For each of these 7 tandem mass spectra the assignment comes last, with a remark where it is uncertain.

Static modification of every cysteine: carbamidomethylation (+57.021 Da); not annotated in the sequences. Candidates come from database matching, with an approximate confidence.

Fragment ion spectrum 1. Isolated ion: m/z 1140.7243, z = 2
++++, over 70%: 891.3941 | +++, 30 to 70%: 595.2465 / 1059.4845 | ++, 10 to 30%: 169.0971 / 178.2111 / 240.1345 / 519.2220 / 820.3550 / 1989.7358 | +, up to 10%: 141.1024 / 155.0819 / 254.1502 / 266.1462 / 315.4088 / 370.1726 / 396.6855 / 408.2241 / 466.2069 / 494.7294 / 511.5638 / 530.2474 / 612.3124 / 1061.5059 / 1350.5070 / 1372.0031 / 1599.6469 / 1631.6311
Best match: no peptide assigned
Measured neutral mass: 2279.434 Da

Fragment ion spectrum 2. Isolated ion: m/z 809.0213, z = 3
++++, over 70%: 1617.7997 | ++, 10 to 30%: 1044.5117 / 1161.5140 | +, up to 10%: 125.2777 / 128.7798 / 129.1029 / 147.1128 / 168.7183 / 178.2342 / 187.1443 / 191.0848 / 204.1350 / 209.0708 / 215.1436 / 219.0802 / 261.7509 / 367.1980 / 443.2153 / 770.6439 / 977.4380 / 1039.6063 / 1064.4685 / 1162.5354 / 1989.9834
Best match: DSQTDKIEDTMPSNMNNEEVK 60%
Measured neutral mass: 2424.042 Da
Identified fragments: y10 1161.51, y9 1064.47, y8 977.44, y1-H2O 129.10, y1 147.11

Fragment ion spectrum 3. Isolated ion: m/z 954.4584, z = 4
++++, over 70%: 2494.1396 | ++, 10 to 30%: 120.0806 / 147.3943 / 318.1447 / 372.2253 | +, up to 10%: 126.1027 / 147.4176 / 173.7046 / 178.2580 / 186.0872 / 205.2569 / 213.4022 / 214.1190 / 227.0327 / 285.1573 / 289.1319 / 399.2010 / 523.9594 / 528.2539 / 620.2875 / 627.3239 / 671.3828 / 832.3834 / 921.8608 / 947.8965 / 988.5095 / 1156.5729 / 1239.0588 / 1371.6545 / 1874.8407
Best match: FSTLNVNAVEFVPSFCKPDGSEASDKSETPTTPQK 60%
Measured neutral mass: 3813.804 Da
Identified fragments: y23 2494.14, y3 372.23, b3-H2O 318.14, immonium F 120.08, y6 671.38, internal PSFCK 620.29, y9 988.51, y13-H2O 1371.65, y23-NH3++ 1239.06, y18 1874.84, internal NA 186.09, internal NV 214.12, internal CK 289.13, internal NVNA 399.20, internal VNA 285.16

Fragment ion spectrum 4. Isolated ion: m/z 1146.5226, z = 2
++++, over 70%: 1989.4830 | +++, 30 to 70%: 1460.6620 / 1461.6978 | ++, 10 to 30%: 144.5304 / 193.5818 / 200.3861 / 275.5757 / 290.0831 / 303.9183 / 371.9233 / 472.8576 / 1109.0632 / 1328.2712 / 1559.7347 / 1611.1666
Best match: ECLMQAVTYYEENLELMR 60%
Measured neutral mass: 2291.031 Da
Identified fragments: y11 1460.66, y12 1559.73, b2 290.08

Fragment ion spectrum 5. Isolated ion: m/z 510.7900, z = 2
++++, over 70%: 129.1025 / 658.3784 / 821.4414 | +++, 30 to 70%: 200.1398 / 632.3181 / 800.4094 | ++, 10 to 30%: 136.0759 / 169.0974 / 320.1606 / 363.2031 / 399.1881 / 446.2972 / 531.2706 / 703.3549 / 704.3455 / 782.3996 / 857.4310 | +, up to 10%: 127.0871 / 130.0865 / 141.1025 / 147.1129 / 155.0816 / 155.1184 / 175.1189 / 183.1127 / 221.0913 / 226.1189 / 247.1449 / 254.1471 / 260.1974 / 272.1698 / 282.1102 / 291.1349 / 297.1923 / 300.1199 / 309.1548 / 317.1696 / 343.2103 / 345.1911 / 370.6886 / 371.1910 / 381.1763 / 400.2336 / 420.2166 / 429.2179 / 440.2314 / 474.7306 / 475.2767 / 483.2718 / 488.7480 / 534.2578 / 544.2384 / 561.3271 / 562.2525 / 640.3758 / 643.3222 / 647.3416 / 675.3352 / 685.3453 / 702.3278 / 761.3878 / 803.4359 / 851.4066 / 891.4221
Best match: AKYPDSVIK 99%
Bond coverage: 7 of 8
Measured neutral mass: 1019.565 Da
Identified fragments: y7 821.44, y6 658.38, y1-H2O 129.10, b2 200.14, b3 363.20, immonium Y 136.08, internal PDSV 399.19, y4 446.30, b3-H2O 345.19, y1 147.11, y2 260.20, y7-H2O 803.44, b2-NH3 183.11, internal PDS 300.12, y8++ 475.28, internal PDS-H2O 282.11, y5 561.33, b7 761.39, y1-NH3 130.09

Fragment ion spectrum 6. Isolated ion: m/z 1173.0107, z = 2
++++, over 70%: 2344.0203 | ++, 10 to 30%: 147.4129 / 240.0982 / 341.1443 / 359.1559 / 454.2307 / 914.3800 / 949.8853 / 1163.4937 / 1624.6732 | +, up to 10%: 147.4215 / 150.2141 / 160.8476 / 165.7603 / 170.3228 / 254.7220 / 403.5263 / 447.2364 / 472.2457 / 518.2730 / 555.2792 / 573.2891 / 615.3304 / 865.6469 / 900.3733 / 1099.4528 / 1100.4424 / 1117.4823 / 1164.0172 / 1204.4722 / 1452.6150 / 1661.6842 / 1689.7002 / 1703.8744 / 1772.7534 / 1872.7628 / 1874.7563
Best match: unidentified
Measured neutral mass: 2344.007 Da

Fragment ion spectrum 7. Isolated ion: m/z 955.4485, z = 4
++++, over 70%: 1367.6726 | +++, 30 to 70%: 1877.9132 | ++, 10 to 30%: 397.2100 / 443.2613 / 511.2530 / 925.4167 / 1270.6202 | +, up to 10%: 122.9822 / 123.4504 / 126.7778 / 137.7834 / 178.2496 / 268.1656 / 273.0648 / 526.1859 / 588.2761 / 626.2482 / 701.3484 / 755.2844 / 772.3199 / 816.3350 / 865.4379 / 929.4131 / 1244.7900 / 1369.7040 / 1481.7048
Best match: ENANDVEPSEASDTQIQLPGLENPPETELEEPQAK 60%
Measured neutral mass: 3817.765 Da
Identified fragments: y12 1367.67, y17 1877.91, y11 1270.62, y4 443.26, internal PGLEN 511.25, internal PGLE 397.21, y13 1481.70, b5-H2O 526.19, b7 772.32, b7-NH3 755.28, b6-NH3 626.25, y6 701.35, internal LPG 268.17

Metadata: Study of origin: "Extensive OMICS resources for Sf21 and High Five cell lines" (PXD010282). Species in the dataset: Spodoptera frugiperda and Trichoplusia ni. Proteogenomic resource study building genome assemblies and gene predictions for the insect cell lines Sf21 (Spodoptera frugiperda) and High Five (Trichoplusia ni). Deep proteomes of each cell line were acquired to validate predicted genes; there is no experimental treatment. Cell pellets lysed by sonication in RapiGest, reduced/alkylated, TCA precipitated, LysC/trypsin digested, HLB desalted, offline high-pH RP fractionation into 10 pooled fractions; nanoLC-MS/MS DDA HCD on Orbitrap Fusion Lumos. Cleavage enzyme: trypsin. Charge deconvolution was applied to those fragments whose charge was readable.